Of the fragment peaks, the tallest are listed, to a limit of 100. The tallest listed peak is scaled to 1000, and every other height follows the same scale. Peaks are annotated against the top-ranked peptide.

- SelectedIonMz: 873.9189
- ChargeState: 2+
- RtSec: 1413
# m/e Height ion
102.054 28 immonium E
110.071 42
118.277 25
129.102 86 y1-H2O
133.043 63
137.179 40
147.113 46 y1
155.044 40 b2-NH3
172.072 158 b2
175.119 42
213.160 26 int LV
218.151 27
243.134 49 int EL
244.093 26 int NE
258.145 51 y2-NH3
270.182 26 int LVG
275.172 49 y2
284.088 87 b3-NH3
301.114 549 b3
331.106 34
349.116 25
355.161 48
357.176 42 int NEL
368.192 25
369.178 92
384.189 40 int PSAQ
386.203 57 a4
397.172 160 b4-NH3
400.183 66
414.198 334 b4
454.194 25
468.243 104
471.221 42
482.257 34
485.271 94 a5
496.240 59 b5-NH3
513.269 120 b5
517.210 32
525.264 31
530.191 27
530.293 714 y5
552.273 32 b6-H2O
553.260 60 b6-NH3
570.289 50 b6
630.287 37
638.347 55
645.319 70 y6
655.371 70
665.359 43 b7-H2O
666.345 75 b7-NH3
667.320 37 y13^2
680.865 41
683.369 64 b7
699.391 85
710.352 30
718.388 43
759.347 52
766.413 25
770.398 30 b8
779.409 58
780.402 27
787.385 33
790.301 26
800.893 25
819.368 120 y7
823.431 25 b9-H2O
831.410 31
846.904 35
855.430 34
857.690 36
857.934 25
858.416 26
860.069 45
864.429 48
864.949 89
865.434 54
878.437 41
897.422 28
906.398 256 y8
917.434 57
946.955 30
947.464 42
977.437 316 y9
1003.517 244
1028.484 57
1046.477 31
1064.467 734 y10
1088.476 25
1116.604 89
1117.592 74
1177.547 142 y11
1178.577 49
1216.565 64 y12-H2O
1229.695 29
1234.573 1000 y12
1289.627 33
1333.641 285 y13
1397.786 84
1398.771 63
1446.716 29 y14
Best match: GNELVGLSASC[Propionamide]DPSAQK - probable, 90%
Monoisotopic mass: 1745.8254 Da | Precursor mass error: -1.2 ppm | Share of listed intensity explained: 69% | Cleavages seen: 13 of 16 | From protein: Trypsin-like protein serine protease typically periplasmic contain C-terminal PDZ domain-like protein (Amuc_0670, B2UPX2) | Location: 220-236 | Precursor neutral mass: 1745.823 Da | Stretches of unproven order: G1-N2, P13-A15

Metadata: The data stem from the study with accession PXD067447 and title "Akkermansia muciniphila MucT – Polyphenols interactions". Organism(s): Akkermansia muciniphila ATCC BAA-835. The protease used was trypsin. Acquisition details: instrument Orbitrap Exploris 480, fragmentation HCD.